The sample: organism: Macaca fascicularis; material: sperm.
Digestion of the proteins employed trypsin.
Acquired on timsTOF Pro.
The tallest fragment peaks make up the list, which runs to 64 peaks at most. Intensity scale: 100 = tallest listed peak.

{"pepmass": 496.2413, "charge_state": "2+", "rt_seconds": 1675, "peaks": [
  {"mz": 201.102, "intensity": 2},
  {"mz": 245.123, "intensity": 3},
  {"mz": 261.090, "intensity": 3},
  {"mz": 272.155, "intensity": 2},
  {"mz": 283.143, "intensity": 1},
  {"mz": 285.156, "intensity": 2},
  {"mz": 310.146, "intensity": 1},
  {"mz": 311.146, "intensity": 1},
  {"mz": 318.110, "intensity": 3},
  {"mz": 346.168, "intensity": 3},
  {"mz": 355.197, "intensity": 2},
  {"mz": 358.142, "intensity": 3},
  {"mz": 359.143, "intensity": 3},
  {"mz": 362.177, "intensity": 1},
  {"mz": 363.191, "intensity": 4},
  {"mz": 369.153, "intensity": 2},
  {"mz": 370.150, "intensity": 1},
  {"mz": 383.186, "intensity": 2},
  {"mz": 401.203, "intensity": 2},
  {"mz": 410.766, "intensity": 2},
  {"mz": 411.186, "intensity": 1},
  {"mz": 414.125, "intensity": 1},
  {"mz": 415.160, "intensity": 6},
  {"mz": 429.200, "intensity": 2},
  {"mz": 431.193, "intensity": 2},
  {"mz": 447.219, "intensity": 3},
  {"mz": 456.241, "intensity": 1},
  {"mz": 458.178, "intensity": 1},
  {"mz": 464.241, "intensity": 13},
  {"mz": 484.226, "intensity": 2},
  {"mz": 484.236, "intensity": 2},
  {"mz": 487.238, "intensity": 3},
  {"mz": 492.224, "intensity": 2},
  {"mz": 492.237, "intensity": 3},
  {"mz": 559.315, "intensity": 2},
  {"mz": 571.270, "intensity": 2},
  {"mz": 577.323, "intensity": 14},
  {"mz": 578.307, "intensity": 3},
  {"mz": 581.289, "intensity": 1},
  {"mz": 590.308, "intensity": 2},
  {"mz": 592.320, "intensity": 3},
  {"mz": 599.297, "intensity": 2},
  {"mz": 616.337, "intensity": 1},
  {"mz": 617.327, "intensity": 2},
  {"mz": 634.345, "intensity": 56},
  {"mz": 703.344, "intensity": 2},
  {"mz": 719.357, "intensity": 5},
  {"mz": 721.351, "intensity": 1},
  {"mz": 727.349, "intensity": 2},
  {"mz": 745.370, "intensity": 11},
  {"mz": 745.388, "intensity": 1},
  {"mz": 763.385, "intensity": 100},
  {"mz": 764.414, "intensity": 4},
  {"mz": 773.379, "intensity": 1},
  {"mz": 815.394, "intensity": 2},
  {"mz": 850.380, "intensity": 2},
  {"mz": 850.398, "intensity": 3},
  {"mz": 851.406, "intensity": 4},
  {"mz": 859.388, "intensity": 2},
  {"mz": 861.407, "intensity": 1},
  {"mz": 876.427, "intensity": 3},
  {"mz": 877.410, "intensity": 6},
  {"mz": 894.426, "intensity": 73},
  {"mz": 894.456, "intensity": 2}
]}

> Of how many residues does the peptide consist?
9 amino acid residues.

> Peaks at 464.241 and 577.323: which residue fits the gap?
A gap of 113.082 fits leucine or isoleucine (L/I), residue mass 113.084.

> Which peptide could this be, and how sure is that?
PMEGLTTSR [confident]

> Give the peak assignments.
  201.102 a2
  245.123 y2-NH3
  272.155 int(GLT)
  318.110 int(MEG)
  346.168 y3-NH3
  358.142 b3
  363.191 y3
  415.160 b4
  431.193 int(MEGL)
  447.219 y4-NH3
  464.241 y4
  487.238 p-H2O++
  559.315 y5-H2O
  577.323 y5
  616.337 y6-H2O
  634.345 y6
  745.370 y7-H2O
  763.385 y7
  894.426 y8

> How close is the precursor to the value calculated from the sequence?
The calculated value is m/z 496.2475, and the resulting error is -12.5 ppm.

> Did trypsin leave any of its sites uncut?
No missed cleavages.

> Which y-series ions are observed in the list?
y3, y4, y5, y6, y7 and y8.